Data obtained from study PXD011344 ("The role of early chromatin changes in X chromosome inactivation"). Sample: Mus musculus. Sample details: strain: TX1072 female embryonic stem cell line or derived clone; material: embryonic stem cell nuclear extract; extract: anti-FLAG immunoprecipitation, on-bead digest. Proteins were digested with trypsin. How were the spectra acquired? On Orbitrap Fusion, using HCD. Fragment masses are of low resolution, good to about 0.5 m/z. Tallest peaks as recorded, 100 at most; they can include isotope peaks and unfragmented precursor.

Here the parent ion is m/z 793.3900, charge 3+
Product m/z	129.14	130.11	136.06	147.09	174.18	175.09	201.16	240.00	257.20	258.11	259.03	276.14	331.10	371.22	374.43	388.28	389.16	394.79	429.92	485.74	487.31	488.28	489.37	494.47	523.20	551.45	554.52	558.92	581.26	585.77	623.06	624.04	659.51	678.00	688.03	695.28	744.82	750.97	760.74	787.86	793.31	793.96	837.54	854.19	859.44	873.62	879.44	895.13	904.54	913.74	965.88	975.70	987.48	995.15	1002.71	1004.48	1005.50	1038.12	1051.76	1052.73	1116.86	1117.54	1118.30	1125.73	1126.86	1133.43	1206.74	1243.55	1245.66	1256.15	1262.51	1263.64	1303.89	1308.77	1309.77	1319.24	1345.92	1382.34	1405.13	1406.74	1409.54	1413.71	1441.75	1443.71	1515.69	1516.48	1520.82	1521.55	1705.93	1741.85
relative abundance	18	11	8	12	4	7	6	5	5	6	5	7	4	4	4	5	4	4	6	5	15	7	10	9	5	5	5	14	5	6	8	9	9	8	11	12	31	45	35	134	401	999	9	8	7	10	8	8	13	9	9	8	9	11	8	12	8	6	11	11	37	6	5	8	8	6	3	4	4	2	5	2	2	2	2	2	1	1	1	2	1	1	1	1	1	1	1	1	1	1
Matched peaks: 147.09 y1 +K | 276.14 y2 +E | 659.51 y5 +RNL | 1245.66 y10 | 688.03 y11++ +E | 1004.48 b8 | 1133.43 b9 +E | 1262.51 b10 +E | 760.74 b12++ +EE | 1051.76 b17++ | 744.82 b18+++ +E | 129.14 y1-H2O | 258.11 y2-H2O | 371.22 y3-H2O | 331.10 b3-H2O | 487.31 b4-H2O | 174.18 a2 | 1005.50 b8 13C | 1263.64 b10 13C
Interpretation: NSFREQLEEEEEAKRNLEK, probability 99%
Molecular formula: C99H160N30O38
Precursor mass error: -1.2 ppm
Share of listed intensity explained: 9%
Bond coverage: 7 of 18
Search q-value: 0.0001
Species: Mus musculus
Order taken from the database: N1-E8, A13-K14, R15-L17